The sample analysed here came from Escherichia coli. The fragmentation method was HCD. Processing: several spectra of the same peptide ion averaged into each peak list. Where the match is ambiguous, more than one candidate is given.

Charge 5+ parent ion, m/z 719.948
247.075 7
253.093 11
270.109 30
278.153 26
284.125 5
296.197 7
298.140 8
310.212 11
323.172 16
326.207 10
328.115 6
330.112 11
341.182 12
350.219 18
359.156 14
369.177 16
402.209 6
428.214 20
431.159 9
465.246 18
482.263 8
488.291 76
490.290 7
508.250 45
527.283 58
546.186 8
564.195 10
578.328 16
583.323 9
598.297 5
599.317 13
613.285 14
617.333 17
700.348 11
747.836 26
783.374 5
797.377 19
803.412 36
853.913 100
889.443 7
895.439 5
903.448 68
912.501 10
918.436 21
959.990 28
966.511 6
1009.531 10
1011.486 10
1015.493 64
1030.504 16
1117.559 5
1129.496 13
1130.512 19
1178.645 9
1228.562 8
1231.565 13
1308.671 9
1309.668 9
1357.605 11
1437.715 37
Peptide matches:
1. VIHDISEMNRIEPGDVLVTDMTDPDWEPIMK	99%
Formula: C156H247N39O52S3
Share of listed intensity explained: 67%
Bond coverage: 19 of 30
Species: Escherichia coli
Stretches of unproven order: V1-H3, S6-R10, P13-D15, T19-D20, P28-I29, M30-K31
Annotation: 247.075: int(DM); 253.093: int(HD); 270.109: int(PGD); 278.153: y2+; 284.125: int(EPG); 328.115: int(DPD); 350.219: b3+; 369.177: int(PGDV); 402.209: y6++; 431.159: int(DWE); 465.246: b4+; 482.263: int(PGDVL); 488.291: y4+; 508.250: y8++; 578.328: b5+; 598.297: b10++; 599.317: y5-H2O+; 617.333: y5+; 803.412: y6+; 853.913: b15++; 903.448: b16++; 918.436: y7+; 959.990: b17++; 1009.531: b18++; 1015.493: y8+; 1117.559: b20++; 1130.512: y9+; 1231.565: y10+; 1308.671: b11+; 1309.668: b11+ isotope; 1437.715: b12+